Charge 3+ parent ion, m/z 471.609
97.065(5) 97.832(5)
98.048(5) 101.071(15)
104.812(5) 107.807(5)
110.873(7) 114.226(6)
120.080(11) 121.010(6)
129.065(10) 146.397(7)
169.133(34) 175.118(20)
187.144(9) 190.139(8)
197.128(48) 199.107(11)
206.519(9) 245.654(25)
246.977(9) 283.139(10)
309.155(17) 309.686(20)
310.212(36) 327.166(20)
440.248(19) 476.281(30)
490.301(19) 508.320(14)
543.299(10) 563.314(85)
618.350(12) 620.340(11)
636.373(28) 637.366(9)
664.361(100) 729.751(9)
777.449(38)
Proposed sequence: PVLPTQLTSSTLR
Confidence: 99%
PTMs: none; Molecular formula: C62H109N17O20; Calculated mass: 1411.8035 Da; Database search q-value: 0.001; Neutral mass: 1411.805 Da; Order taken from the database: P1-V2, P4-T5, S10-L12
Matched peaks:
* 175.118 = y1
* 476.281 = y4
* 563.314 = y5
* 664.361 = y6
* 777.449 = y7
* 197.128 = b2
* 310.212 = b3
* 508.320 = b5
* 636.373 = b6
* 543.299 = y10-H2O^2
* 490.301 = b5-H2O
* 618.350 = b6-H2O
* 169.133 = a2
* 199.107 = internal-PT
* 309.155 = internal-PTQ-H2O
* 327.166 = internal-PTQ
* 440.248 = internal-LPTQ
* 101.071 = Imm-Q

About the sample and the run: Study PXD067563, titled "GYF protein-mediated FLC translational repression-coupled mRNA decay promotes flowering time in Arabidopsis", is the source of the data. The sample was obtained from Arabidopsis thaliana. Sample details: material: seedlings; time: 1 week old; genotype: wild type; treatment: GFP-Trap pull-down; extract: GFP-Trap immunoprecipitate, on-bead digest. The protein sample was treated with trypsin for digestion. The instrument was Orbitrap Eclipse, and the fragmentation method was HCD.